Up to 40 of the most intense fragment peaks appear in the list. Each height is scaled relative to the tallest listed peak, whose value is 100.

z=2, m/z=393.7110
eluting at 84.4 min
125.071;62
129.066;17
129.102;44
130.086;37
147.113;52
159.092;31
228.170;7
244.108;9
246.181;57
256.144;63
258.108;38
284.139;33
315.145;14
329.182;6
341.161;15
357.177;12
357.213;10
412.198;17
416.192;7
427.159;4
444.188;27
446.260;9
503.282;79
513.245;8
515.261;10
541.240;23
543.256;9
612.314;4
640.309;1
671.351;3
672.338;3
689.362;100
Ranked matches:
  PWGAEVK: high, 99%
Modified residues: none | Monoisotopic mass: 785.4072 Da | Precursor mass error: +0.3 ppm | Backbone bonds with an ion: 6 of 6 | Protein match: Poly [ADP-ribose] polymerase 1 (PARP1, P09874) | Residues: 480-486 | Organism: Homo sapiens | Termini: one end was not made by the enzyme | Order not fixed by the main ion series: none
Fragment assignments: y_6 (689.36); y_5 (503.28); a_2 (256.14); y_2 (246.18); y_1 (147.11); y_1-H2O (129.10); int GAE (258.11); y_1-NH3 (130.09); b_2 (284.14); immonium W (159.09); int WGAE (444.19); b_5 (541.24); b_4 (412.20); int GA (129.07); b_3 (341.16); int WGA (315.15); int GAEV (357.18); y_3-H2O (357.21); int WG (244.11); y_4 (446.26); a_5 (513.25); y_2-H2O (228.17); a_6 (612.31); y_6-NH3 (672.34); y_6-H2O (671.35); b_6 (640.31)

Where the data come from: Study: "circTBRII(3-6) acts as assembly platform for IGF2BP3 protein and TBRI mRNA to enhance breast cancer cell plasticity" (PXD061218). Sample from Homo sapiens. The sample: strain: MDA-MB-231; material: cell lysate; extract: RNA pull-down with biotinylated antisense probe, on-bead tryptic digest. The digestion used trypsin. Spectra were recorded on Orbitrap Exploris 480 using HCD fragmentation.